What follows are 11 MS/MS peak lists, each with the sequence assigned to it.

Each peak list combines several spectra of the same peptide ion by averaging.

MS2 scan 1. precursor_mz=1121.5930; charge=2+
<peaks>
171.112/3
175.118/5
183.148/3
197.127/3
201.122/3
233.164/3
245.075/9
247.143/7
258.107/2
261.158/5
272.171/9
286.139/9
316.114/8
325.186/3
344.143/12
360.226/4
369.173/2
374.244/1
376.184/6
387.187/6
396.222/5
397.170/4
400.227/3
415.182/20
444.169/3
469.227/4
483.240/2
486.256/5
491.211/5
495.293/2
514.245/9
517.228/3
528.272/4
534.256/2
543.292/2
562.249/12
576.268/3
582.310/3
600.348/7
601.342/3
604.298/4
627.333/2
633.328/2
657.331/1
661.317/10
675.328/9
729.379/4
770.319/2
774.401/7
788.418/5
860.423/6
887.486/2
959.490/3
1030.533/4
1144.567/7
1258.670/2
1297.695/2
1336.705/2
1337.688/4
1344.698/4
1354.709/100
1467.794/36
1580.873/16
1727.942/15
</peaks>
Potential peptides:
1) VADEVFILPLN(+0.98)AVMESLQPR (very high, 99%)
Assigned peaks: [(171.112, "b2"), (175.118, "y1"), (272.171, "y2"), (286.139, "b3"), (316.114, "ADE internal"), (344.143, "DEV internal"), (360.226, "VFI internal"), (374.244, "FIL internal"), (376.184, "EVF internal"), (387.187, "a4"), (397.170, "b4-H2O"), (400.227, "y3"), (415.182, "b4"), (486.256, "a5"), (491.211, "DEVF internal"), (514.245, "b5"), (600.348, "y5"), (601.342, "y5 iso1"), (633.328, "a6"), (661.317, "b6"), (729.379, "y6"), (774.401, "b7"), (860.423, "y7"), (887.486, "b8"), (959.490, "y8"), (1030.533, "y9"), (1337.688, "y12-H2O")]

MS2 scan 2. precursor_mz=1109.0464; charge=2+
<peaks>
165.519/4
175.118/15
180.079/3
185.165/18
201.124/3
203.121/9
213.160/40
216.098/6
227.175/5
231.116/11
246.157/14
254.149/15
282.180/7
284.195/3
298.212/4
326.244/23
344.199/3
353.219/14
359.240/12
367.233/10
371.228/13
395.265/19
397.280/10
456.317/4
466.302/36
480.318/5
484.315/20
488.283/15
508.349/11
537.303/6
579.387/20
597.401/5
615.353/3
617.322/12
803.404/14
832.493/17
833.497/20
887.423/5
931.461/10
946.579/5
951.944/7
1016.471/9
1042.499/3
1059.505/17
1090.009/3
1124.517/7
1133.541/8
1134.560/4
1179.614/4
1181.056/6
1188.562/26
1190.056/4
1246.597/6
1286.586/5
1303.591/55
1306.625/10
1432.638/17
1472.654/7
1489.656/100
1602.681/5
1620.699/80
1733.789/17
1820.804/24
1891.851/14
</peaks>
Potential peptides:
1) VLIASIMGEN(+0.98)EQQWEELAR (very high, 99%)
Assigned peaks: [(175.118, "y1"), (185.165, "a2"), (201.124, "SI internal"), (213.160, "b2"), (227.175, "LI internal"), (246.157, "y2"), (298.212, "LIA internal"), (326.244, "b3"), (359.240, "y3"), (397.280, "b4"), (456.317, "a5"), (466.302, "b5-H2O"), (484.315, "b5"), (488.283, "y4"), (579.387, "b6-H2O"), (597.401, "b6"), (617.322, "y5"), (803.404, "y6"), (931.461, "y7"), (1042.499, "y8-NH3"), (1188.562, "y9"), (1303.591, "y10"), (1432.638, "y11"), (1489.656, "y12"), (1602.681, "y13-H2O"), (1620.699, "y13"), (1733.789, "y14"), (1820.804, "y15"), (1891.851, "y16")]

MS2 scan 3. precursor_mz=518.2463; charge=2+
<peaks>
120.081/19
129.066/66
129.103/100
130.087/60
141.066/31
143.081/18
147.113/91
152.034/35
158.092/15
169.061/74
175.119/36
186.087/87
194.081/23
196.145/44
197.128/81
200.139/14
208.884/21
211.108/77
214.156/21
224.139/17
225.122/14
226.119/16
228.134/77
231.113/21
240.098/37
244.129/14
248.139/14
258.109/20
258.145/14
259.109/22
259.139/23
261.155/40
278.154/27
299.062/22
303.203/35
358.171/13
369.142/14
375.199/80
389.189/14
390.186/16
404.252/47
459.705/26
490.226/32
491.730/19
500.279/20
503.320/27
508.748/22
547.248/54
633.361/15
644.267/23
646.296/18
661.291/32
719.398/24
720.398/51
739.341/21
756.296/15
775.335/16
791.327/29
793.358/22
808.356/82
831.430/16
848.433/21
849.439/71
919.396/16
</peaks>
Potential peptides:
1) VQFNGN(+0.98)NNK (high, 85%)
2) VQFNGNN(+0.98)NK (very low, 10%)
The fragments leave the site open.
Assigned peaks for the leading candidate: [(120.081, "imm. F"), (129.103, "y1-H2O"), (130.087, "y1-NH3"), (147.113, "y1"), (200.139, "a2"), (211.108, "b2-NH3"), (228.134, "b2"), (244.129, "y2-NH3"), (261.155, "y2"), (358.171, "b3-NH3"), (375.199, "b3"), (490.226, "y4"), (547.248, "y5"), (644.267, "b6-NH3"), (661.291, "b6"), (775.335, "b7"), (791.327, "y7-NH3"), (808.356, "y7"), (919.396, "y8-NH3")]

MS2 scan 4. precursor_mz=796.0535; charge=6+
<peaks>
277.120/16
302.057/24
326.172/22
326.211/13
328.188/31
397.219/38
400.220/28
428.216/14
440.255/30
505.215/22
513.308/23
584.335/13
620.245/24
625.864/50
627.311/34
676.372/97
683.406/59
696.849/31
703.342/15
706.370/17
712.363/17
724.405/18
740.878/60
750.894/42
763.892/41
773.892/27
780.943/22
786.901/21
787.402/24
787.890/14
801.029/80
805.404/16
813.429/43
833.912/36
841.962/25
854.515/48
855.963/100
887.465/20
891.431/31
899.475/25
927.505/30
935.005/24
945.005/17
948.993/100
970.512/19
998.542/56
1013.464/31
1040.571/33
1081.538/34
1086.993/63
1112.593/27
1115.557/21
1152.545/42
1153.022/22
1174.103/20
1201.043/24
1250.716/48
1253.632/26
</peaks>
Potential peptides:
1) VGKDLGLTDESKWAPLWVIDFPMFEDDGEGGLTAMHHPFTSPK (very high, 99%)
Assigned peaks: [(277.120, "FE internal"), (328.188, "VID internal"), (400.220, "b4"), (505.215, "PMFE internal"), (513.308, "b5"), (620.245, "PMFED internal"), (627.311, "y11++"), (676.372, "y6"), (683.406, "b7"), (706.370, "b13-H2O++"), (712.363, "y13++"), (724.405, "PLWVID internal"), (740.878, "y14++"), (750.894, "b14++"), (801.029, "y22+++"), (805.404, "y15++"), (813.429, "y7"), (833.912, "y16++"), (855.963, "b16++"), (891.431, "y17++"), (899.475, "b9"), (948.993, "b17++"), (998.542, "b18++"), (1013.464, "y19++"), (1081.538, "y9"), (1086.993, "y20++"), (1112.593, "b20++"), (1115.557, "b11"), (1152.545, "y10"), (1201.043, "y22++"), (1253.632, "y11")]

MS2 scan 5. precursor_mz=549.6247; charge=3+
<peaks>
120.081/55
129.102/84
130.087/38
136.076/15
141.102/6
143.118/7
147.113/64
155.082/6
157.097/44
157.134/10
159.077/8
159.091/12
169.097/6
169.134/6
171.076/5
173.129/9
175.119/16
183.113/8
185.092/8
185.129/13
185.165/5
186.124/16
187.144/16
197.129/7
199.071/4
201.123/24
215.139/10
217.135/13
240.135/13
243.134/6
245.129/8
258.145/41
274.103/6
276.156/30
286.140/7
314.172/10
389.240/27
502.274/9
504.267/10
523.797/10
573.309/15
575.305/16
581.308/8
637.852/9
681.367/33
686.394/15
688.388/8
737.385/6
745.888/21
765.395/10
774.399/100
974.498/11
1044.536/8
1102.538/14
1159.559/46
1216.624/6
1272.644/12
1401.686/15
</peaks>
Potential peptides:
1) VGESLDRTTIADIEK (very high, 99%)
Assigned peaks: [(129.102, "a2"), (130.087, "y1-NH3"), (147.113, "y1"), (157.097, "b2"), (157.134, "IA-CO internal"), (173.129, "SL-CO internal"), (183.113, "SL-H2O internal"), (185.129, "IA internal"), (187.144, "TI-CO internal"), (197.129, "TI-H2O internal"), (201.123, "SL internal"), (215.139, "TI internal"), (243.134, "IE internal"), (258.145, "a3"), (274.103, "GES internal"), (276.156, "y2"), (286.140, "b3"), (389.240, "y3"), (504.267, "y4"), (523.797, "y9++"), (575.305, "y5"), (581.308, "y10++"), (637.852, "y11++"), (681.367, "y12++"), (688.388, "y6"), (745.888, "y13++"), (765.395, "y14-H2O++"), (774.399, "y14++")]

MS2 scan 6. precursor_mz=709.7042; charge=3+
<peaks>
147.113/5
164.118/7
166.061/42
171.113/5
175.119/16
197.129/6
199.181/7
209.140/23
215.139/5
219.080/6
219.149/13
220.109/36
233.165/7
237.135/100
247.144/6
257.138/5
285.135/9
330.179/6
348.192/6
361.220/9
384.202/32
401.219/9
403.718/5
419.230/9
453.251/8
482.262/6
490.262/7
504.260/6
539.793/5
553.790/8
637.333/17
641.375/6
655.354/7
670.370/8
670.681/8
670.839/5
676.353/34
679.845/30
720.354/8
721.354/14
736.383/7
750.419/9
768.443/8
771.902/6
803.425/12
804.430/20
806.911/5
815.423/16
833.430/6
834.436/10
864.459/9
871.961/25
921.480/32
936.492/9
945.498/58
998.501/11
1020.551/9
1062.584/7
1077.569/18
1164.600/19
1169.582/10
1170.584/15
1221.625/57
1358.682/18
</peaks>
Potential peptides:
1) VHFISALHGSGVGN(+0.98)LFESVR (very high, 99%)
Assigned peaks: [(175.119, "y1"), (209.140, "a2"), (237.135, "b2"), (330.179, "FIS-H2O internal"), (348.192, "FIS internal"), (361.220, "y3"), (384.202, "b3"), (419.230, "FISA internal"), (453.251, "b8++"), (490.262, "y4"), (553.790, "b11++"), (637.333, "y5"), (655.354, "b6"), (750.419, "y6"), (768.443, "b7"), (806.911, "y16-H2O++")]

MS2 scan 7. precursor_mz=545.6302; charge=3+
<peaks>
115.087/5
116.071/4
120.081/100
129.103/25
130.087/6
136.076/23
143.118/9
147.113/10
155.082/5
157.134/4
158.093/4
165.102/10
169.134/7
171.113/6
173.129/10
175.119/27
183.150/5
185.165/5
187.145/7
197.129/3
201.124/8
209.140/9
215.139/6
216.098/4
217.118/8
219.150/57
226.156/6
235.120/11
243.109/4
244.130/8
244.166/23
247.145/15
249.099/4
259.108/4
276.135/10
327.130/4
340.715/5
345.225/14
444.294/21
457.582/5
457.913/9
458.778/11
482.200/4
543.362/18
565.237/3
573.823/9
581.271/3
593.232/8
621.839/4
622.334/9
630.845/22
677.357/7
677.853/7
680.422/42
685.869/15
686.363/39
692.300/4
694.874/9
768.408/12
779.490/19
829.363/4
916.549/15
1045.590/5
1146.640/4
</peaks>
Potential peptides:
1) VFQNTEHVHVVGLR (very high, 99%)
Assigned peaks: [(120.081, "imm. F"), (143.118, "GL-CO internal"), (158.093, "y1-NH3"), (171.113, "GL internal"), (175.119, "y1"), (216.098, "NT internal"), (219.150, "a2"), (243.109, "QN internal"), (247.145, "b2"), (276.135, "FQ internal"), (340.715, "y6++"), (345.225, "y3"), (444.294, "y4"), (458.778, "y8++"), (482.200, "NTEH internal"), (543.362, "y5"), (573.823, "y10++"), (621.839, "y11-H2O++"), (622.334, "y11-NH3++"), (630.845, "y11++"), (680.422, "y6"), (685.869, "y12-H2O++"), (686.363, "y12-NH3++"), (694.874, "y12++"), (768.408, "y13++"), (779.490, "y7"), (916.549, "y8"), (1045.590, "y9"), (1146.640, "y10")]

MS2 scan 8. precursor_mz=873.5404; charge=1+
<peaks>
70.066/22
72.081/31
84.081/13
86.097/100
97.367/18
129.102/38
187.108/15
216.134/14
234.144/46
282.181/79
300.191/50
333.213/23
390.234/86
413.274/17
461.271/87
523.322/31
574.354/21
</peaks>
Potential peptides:
1) VSLIAGVSK (very high, 99%)
Assigned peaks: [(72.081, "imm. V"), (84.081, "imm. K-NH3"), (86.097, "imm. L/I"), (129.102, "y1-H2O"), (187.108, "b2"), (216.134, "y2-H2O"), (234.144, "y2"), (300.191, "b3"), (333.213, "y3"), (390.234, "y4"), (413.274, "b4"), (461.271, "y5"), (523.322, "b6-H2O"), (574.354, "y6")]

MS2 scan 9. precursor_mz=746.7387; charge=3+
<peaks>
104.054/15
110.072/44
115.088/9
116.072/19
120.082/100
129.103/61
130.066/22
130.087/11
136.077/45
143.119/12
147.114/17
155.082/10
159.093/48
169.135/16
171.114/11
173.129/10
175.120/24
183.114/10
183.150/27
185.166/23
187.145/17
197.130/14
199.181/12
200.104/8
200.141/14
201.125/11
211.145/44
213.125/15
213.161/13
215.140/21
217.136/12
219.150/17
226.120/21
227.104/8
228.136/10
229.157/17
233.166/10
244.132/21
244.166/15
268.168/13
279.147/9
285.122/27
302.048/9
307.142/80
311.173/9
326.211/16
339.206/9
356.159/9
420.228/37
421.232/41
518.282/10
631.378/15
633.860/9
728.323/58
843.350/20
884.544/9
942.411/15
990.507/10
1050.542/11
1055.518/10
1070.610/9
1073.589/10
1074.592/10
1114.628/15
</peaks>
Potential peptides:
1) VIKETILSWLLVDPSSTAHE (high, 90%)
Assigned peaks: [(110.072, "imm. H"), (159.093, "imm. W"), (185.166, "a2"), (213.161, "b2"), (285.122, "y2"), (307.142, "y6-H2O++"), (356.159, "y3"), (728.323, "y7"), (843.350, "y8"), (884.544, "b8"), (942.411, "y9"), (1055.518, "y10"), (1070.610, "b9")]

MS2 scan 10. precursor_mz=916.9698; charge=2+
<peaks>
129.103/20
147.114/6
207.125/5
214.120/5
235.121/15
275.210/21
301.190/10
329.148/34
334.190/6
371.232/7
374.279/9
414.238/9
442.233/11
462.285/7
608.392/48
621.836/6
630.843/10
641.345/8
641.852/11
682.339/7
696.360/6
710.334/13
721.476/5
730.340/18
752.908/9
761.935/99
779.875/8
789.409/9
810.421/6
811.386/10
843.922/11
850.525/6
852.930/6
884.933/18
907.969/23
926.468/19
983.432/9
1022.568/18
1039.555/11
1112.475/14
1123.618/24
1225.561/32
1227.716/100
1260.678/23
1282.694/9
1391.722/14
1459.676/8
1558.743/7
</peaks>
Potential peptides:
1) VNDIMHTGDEIPHVKK (very high, 99%)
Assigned peaks: [(129.103, "y1-H2O"), (147.114, "y1"), (207.125, "PH-CO internal"), (214.120, "b2"), (235.121, "PH internal"), (275.210, "y2"), (329.148, "b3"), (334.190, "PHV internal"), (374.279, "y3"), (414.238, "a4"), (442.233, "b4"), (462.285, "PHVK internal"), (608.392, "y5"), (621.836, "y11-H2O++"), (630.843, "y11++"), (682.339, "a6"), (696.360, "y12++"), (710.334, "b6"), (721.476, "y6"), (730.340, "b13++"), (752.908, "y13++"), (779.875, "b14++"), (810.421, "y14++"), (811.386, "b7"), (843.922, "b15++"), (850.525, "y7"), (907.969, "p-H2O++"), (983.432, "b9"), (1022.568, "y9"), (1112.475, "b10"), (1123.618, "y10"), (1225.561, "b11"), (1260.678, "y11"), (1391.722, "y12"), (1459.676, "b13"), (1558.743, "b14")]

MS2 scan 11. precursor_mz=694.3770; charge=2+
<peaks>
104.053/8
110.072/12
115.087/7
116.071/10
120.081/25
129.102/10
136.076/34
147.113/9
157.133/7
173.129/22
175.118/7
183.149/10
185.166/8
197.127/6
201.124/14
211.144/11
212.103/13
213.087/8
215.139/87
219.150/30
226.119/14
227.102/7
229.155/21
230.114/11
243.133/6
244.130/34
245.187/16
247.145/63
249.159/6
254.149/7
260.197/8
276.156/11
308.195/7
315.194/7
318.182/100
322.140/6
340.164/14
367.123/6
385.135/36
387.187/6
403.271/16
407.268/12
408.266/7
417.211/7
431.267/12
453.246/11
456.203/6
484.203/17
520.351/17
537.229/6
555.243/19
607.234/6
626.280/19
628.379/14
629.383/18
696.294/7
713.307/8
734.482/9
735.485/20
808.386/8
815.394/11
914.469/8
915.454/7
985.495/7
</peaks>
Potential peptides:
1) VFAIPDGDVAASIL (very high, 99%)
Assigned peaks: [(120.081, "imm. F"), (212.103, "AAS-H2O internal"), (219.150, "a2"), (230.114, "AAS internal"), (245.187, "y2"), (247.145, "b2"), (318.182, "b3"), (385.135, "PDGD internal"), (403.271, "a4"), (431.267, "b4"), (484.203, "PDGDV internal"), (555.243, "PDGDVA internal"), (815.394, "b8"), (914.469, "b9"), (985.495, "b10")]

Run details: The analysed material came from Escherichia coli. The spectra were recorded with HCD fragmentation.